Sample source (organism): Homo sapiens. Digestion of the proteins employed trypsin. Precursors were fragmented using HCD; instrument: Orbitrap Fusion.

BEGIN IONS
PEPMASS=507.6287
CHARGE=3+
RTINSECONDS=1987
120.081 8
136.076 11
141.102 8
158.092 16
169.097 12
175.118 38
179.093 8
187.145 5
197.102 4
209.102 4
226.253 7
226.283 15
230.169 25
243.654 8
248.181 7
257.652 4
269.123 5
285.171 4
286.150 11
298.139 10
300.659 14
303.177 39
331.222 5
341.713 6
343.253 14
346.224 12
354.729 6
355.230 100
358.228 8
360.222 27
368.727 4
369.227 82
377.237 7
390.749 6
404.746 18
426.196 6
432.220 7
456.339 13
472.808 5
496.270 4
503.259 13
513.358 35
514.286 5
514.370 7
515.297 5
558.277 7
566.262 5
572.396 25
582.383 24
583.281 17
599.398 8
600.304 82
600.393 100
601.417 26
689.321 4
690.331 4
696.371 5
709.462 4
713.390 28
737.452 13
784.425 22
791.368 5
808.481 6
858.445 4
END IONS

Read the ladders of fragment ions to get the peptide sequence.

The neutral mass is 1519.864 Da for the 3+ precursor at m/z 507.6287.

y ions read from the C-terminal end; the starting point is water plus a proton (19.018):
y1 175.118: +156.100 = R
y2 303.177: +128.059 = Q
y3 432.220: +129.043 = E
y4 503.259: +71.039 = A
y5 600.304: +97.045 = P
y6 713.390: +113.086 = L/I
y7 784.425: +71.035 = A
Subtract the last y ion from the whole peptide (MH+): 736.45 = a gap that this step does not resolve

Starting from a proton (1.007), the b series reads from the N-terminus:
b1 343.253: +342.246 = L/I with the terminal +229.16
b2 456.339: +113.086 = L/I
b3 513.358: +57.019 = G
b4 600.393: +87.035 = S
b5 737.452: +137.059 = H
b6 808.481: +71.029 = A

Result: (tmt)-LLGSHALPAEQR, 1519.867 Da (calculated). The ladders do not distinguish L from I.

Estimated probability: 0.99
Fragment matches: internal PA-CO (141.102), y1-NH3 (158.092), internal PA (169.097), y1 (175.118), internal HA (209.102), tag ion (230.169), y2-NH3 (286.150), internal PAE (298.139), y5(2+) (300.659), y2 (303.177), b1 (343.253), b5-H2O(2+) (360.222), b5(2+) (369.227), b6(2+) (404.746), internal PAEQ (426.196), y3 (432.220), b2 (456.339), y4 (503.259), b3 (513.358), a4 (572.396), b4-H2O (582.383), y5-NH3 (583.281), y5 (600.304), b4 (600.393), y6-NH3 (696.371), y6 (713.390), b5 (737.452), y7 (784.425), b6 (808.481)